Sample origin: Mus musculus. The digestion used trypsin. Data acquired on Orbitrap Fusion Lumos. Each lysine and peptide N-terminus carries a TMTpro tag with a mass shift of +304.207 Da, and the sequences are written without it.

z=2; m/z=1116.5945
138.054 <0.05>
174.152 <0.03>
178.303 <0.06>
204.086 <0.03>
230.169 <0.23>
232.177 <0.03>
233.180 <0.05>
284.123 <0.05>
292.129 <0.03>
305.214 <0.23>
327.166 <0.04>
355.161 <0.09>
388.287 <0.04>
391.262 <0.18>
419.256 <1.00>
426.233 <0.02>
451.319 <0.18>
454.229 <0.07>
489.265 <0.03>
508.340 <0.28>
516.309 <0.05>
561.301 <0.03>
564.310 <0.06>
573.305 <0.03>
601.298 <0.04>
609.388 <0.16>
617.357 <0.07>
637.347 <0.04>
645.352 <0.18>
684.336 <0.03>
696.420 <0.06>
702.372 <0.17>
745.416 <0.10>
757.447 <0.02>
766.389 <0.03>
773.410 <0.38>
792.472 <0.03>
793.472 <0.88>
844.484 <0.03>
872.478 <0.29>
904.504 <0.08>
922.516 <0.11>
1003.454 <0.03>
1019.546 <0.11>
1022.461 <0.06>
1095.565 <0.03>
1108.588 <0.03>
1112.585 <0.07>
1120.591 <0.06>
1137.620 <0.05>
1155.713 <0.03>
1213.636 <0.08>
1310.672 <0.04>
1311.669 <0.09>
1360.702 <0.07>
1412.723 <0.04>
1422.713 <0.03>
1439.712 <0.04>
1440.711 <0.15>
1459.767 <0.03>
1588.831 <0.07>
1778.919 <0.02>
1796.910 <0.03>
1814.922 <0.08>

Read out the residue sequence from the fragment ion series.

Taking the precursor at m/z 1116.5945 with its charge of 2+, we get a neutral mass of 2231.174 Da.

Start at 19.018 (water plus a proton) and follow the y series from the C-terminus:
y1 451.319: +432.301 = K(+304.21)
y2 508.340: +57.021 = G
y3 609.388: +101.048 = T
y4 696.420: +87.032 = S
y5 793.472: +97.052 = P
y6 922.516: +129.044 = E
y7 1112.585: +190.069 = W(+3.99)
y8 1213.636: +101.051 = T
y9 1360.702: +147.066 = F
y10 1459.767: +99.065 = V
Subtracting the last y ion from MH+: 772.41 = residues not identified by this step

From a start of one proton (1.007), the b ions read from the N-terminal end:
b1 419.256: +418.249 = N with the terminal +304.21
b2 516.309: +97.053 = P
b3 645.352: +129.043 = E
b4 702.372: +57.020 = G
b5 773.410: +71.038 = A
b6 872.478: +99.068 = V
b7 1019.546: +147.068 = F
b8 1120.591: +101.045 = T
b9 1310.672: +190.081 = W(+3.99)
b10 1439.712: +129.040 = E

For the matched peptide, NPEGAVFTW(kyn)EPSTGK, the calculated mass is 2231.172 Da.

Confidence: 90%
Ion assignments: internal PEG = 284.123; internal TW(kyn) = 292.129; whole tag = 305.214; internal PEGA = 355.161; a1 = 391.262; b1 = 419.256; y1 = 451.319; internal PEGAV = 454.229; y2 = 508.340; b2 = 516.309; internal PEGAVF = 601.298; y3 = 609.388; a3 = 617.357; b3 = 645.352; y4 = 696.420; b4 = 702.372; a5 = 745.416; b5 = 773.410; y5 = 793.472; a6 = 844.484; b6 = 872.478; y6-18 = 904.504; y6 = 922.516; b7 = 1019.546; y7-17 = 1095.565; y7 = 1112.585; b8 = 1120.591; y8 = 1213.636; b9 = 1310.672; y9 = 1360.702; b10 = 1439.712; y10 = 1459.767; y14-17 = 1796.910